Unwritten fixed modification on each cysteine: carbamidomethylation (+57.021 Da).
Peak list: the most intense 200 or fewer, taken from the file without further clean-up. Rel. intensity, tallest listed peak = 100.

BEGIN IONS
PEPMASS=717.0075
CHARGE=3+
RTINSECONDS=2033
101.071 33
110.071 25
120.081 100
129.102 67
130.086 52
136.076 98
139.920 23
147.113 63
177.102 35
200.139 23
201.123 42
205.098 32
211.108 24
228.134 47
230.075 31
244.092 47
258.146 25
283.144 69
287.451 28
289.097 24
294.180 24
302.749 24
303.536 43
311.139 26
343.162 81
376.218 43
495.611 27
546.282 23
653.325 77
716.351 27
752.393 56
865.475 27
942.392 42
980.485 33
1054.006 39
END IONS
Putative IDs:
1. YFASGEESAVQDLVNYTQK	90%
Mods: none
Elemental formula: C95H141N23O34
Theoretical neutral mass: 2148.0011 Da
Share of listed intensity explained: 66%
Bond coverage: 7 of 18
Source protein: Uncharacterized protein (H312_00599, A0A059F4R1)
Measured neutral mass: 2148.001 Da
Order not fixed by the main ion series: Y1-F2, A3-A9, V10-D12, N15-Y16, T17-Q18
Ions assigned:
ion	m/z
Imm-Q	101.071
Imm-F	120.081
y1-H2O	129.102
y1-NH3	130.086
Imm-Y	136.076
y1	147.113
int(VQ-CO)	200.139
int(VQ)	228.134
int(QD)	244.092
y2-NH3	258.146
a2	283.144
b2	311.139
int(VQD)	343.162
y3	376.218
y5	653.325
y6	752.393
y7	865.475
b9	942.392

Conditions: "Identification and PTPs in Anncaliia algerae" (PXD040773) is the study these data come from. The material is from Anncaliia algerae. Experimental condition: material: purified polar tubes from germinated spores; extract: sequential extract: 2.5% SDS, then 2.5% SDS with 100 mM DTT. Enzyme used for proteolysis: trypsin. Instrument used: Q Exactive HF. Fragmentation used: HCD.